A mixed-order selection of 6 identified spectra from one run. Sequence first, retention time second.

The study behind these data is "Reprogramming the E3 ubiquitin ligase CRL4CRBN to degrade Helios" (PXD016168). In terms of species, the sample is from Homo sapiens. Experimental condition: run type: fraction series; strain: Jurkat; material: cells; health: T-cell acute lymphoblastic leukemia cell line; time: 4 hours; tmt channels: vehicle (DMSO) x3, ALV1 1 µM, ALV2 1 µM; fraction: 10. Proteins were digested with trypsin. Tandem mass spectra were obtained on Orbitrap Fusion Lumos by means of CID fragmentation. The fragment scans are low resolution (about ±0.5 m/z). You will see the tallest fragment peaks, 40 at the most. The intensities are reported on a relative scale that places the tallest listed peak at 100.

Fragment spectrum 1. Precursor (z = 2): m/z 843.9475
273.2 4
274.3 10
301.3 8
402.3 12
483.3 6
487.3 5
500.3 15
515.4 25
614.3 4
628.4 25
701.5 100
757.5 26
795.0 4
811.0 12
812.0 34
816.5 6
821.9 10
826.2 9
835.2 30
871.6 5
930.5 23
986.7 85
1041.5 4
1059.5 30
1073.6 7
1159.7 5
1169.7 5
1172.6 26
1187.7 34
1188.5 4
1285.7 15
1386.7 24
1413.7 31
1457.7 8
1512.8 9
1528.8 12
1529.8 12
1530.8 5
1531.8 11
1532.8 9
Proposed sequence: (+229.16)-ATLIENDSNPEVR
Est. probability: 99%
What each peak is:
mz,ion
273.2,a1
274.3,y2
301.3,b1
402.3,b2
483.3,y4-NH3
487.3,a3
500.3,y4
515.4,b3
614.3,y5
628.4,b4
701.5,y6
757.5,b5
816.5,y7
835.2,precursor-H2O^2
871.6,b6
930.5,y8
986.7,b7
1041.5,y9-H2O
1059.5,y9
1073.6,b8
1159.7,a9
1169.7,b9-H2O
1172.6,y10
1187.7,b9
1188.5,b9 13C
1285.7,y11
1386.7,y12
1413.7,b11
1512.8,b12
RT (min): 49.8

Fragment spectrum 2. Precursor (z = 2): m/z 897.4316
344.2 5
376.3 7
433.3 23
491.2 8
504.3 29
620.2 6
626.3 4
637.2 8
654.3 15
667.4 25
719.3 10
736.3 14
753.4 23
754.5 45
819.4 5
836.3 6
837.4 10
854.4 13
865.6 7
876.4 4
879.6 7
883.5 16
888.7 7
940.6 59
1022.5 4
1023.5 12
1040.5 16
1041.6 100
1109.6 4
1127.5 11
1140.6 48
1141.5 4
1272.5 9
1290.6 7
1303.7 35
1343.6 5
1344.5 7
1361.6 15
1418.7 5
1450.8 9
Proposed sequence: NNDFYVTGESYAGK(+229.16)
Est. probability: 99%
What each peak is:
mz,ion
344.2,b3
376.3,y1
433.3,y2
491.2,b4
504.3,y3
626.3,a5
637.2,b5-NH3
654.3,b5
667.4,y4
736.3,b6-NH3
753.4,b6
754.5,y5
836.3,b7-H2O
837.4,b7-NH3
854.4,b7
865.6,y6-H2O
883.5,y6
888.7,precursor-H2O^2
940.6,y7
1022.5,b9-H2O
1023.5,b9-NH3
1040.5,b9
1041.6,y8
1109.6,b10-H2O
1127.5,b10
1140.6,y9
1141.5,y9 13C
1272.5,b11-H2O
1290.6,b11
1303.7,y10
1343.6,b12-H2O
1344.5,b12-NH3
1361.6,b12
1418.7,b13
1450.8,y11
RT (min): 65.4

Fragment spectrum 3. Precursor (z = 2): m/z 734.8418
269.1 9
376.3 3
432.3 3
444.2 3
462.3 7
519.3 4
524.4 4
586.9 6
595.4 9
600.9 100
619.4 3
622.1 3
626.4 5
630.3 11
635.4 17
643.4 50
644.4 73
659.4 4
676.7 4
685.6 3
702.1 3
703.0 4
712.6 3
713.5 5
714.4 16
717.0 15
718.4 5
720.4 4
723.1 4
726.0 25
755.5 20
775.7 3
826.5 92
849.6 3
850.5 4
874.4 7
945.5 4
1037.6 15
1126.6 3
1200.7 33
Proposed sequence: (+229.16)-FFAC(+57.02)APNYSY
Est. probability: 99%
What each peak is:
mz,ion
269.1,y2
432.3,y3
524.4,b2
595.4,b3
626.4,y5-NH3
643.4,y5
714.4,y6
726.0,precursor-H2O^2
755.5,b4
826.5,b5
874.4,y7
945.5,y8
1037.6,b7
1200.7,b8
RT (min): 160.4

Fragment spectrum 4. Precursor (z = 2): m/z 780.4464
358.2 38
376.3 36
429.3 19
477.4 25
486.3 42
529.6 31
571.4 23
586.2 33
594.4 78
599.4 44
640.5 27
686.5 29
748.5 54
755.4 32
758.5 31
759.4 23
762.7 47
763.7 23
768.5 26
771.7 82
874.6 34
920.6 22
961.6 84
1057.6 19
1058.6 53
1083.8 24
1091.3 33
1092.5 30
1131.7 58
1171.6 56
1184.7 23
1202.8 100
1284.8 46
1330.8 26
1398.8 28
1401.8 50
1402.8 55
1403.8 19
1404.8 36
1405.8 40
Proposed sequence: (+229.16)-QAGISSFYTK(+229.16)
Est. probability: 99%
What each peak is:
mz,ion
358.2,b1
376.3,y1
429.3,b2
477.4,y2
486.3,b3
571.4,a4
599.4,b4
640.5,y3
686.5,b5
771.7,precursor-H2O^2
874.6,y5
920.6,b7
961.6,y6
1057.6,y7-NH3
1083.8,b8
1131.7,y8
1184.7,b9
1202.8,y9
RT (min): 84.5

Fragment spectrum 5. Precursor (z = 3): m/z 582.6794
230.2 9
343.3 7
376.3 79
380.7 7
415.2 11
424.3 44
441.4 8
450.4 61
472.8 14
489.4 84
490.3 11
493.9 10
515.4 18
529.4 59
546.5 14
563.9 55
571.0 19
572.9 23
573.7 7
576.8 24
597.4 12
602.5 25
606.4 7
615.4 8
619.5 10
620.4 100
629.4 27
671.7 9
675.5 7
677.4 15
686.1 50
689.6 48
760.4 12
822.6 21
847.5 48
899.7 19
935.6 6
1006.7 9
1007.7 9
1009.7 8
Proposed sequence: (+229.16)-TEHYSPLSLLK(+229.16)
Est. probability: 99%
What each peak is:
mz,ion
376.3,y1
380.7,b4^2
415.2,b5-H2O^2
424.3,b5^2
441.4,y6-H2O^2
450.4,y6^2
472.8,b6^2 or y10^3
489.4,y2
490.3,y2 13C
493.9,y7^2
529.4,b7^2
563.9,b8-H2O^2
572.9,b8^2
576.8,precursor-H2O^3
597.4,b3
602.5,y3
620.4,b9-H2O^2
629.4,b9^2
686.1,b10^2
689.6,y4
760.4,b4
847.5,b5
899.7,y6
RT (min): 121.1

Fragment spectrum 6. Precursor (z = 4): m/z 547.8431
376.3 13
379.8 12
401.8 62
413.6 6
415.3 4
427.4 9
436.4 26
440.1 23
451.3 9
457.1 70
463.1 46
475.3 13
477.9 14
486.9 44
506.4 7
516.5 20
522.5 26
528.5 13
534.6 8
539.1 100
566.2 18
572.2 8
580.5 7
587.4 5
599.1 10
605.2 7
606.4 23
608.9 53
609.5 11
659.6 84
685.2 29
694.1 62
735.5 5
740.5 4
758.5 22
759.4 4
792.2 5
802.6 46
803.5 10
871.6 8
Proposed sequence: (+229.16)-PFLNGLTGK(+229.16)PVMVK(+229.16)
Est. probability: 99%
What each peak is:
mz,ion
376.3,y1
401.8,y5^2
440.1,y8^3
475.3,y2
477.9,b7-H2O^2 or y9^3
486.9,b7^2
506.4,b8-H2O^2
580.5,y6^2
587.4,b3
606.4,y3
608.9,y7^2
659.6,y8^2
685.2,b9-H2O^2
694.1,b9^2
735.5,y10-H2O^2
740.5,b5-H2O
758.5,b5
759.4,b5 13C
792.2,b11^2
802.6,y5
803.5,y5 13C
871.6,b6
RT (min): 168.9